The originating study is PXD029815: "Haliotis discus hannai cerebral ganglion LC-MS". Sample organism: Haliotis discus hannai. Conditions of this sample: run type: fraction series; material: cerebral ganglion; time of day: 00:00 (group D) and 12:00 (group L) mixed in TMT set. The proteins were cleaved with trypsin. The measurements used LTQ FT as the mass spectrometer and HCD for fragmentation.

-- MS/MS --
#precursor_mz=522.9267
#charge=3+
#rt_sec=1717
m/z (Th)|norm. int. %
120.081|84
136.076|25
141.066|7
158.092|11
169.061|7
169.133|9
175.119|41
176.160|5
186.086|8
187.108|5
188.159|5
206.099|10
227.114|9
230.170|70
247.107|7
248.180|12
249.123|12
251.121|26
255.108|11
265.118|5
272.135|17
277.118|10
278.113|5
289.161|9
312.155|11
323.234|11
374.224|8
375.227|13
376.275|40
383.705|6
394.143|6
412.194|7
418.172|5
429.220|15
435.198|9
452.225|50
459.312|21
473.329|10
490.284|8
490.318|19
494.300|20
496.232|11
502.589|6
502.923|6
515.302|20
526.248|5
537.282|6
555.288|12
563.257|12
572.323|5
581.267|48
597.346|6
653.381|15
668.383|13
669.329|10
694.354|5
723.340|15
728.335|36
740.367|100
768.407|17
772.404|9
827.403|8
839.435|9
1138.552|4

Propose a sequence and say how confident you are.
ANSRPVDVFEYNR
Posterior probability: 99%

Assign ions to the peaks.
y1 175.119, y2 289.161, y3 452.225, y4 581.267, y5 728.335, y6 827.403, y9 1138.552, b2 186.086, b4 429.220, b7 740.367, b8 839.435, y2-NH3 272.135, y3-NH3 435.198, y4-H2O 563.257, b2-NH3 169.061, b3-H2O 255.108, b4-NH3 412.194, b7-NH3 723.340, a2 158.092, int FE-CO 249.123, int FE 277.118, int YN 278.113, int PVD 312.155, immonium F 120.081, immonium Y 136.076

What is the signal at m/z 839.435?
Identity of m/z 839.435: b8 - the first 8 residues (ANSRPVDV), charge 1+.

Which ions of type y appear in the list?
y1, y2, y3, y4, y5, y6 and y9.

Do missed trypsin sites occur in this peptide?
No site was missed.